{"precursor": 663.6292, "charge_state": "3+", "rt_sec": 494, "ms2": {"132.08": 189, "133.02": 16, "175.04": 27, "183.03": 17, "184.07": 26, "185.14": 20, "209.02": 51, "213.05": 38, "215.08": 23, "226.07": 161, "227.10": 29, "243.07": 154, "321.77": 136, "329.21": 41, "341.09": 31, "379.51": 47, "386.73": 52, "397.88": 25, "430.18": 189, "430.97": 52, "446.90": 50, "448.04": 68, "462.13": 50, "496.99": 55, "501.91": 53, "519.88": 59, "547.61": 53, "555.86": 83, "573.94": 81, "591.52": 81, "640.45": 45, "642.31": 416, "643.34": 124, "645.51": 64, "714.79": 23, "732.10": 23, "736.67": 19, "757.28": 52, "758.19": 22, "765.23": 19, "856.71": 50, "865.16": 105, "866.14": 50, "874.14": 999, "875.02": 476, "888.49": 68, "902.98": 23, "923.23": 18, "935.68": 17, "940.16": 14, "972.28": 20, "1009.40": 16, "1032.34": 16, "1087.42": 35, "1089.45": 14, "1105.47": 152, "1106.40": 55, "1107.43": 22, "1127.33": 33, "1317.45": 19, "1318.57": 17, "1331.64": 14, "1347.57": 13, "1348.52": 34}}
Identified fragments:
mz,ion
175.04,y1
329.21,y3
430.18,y4
642.31,y6
321.77,y6(2+)
757.28,y7
1032.34,y10
874.14,y17(2+)
243.07,b2
1347.57,b13
226.07,b2-17
865.16,y17-18(2+) or y17-17(2+)
643.34,y6 13C
758.19,y7 13C
Ranked matches:
* NQPSRPSSCSTSDPDTPGR (high, 90%)
Modified residues: none
Chemical formula: C77H125N27O33S
Monoisotopic mass: 1987.8654 Da
Precursor error: +0.2 ppm
Share of listed intensity explained: 49%
Bonds covered: 7 of 18
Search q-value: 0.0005
Source protein: Protein Shroom3 (Shroom3, Q9QXN0)
Residues: 1453-1471
Residues whose order the peaks leave open: N1-Q2, P3-C9, S10-S12, P14-D15, P17-G18

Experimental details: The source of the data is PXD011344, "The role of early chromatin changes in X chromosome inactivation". This one is from Mus musculus. Cleaved with trypsin. These are HCD spectra acquired on Orbitrap Fusion. Fragment tolerance: 0.5 m/z.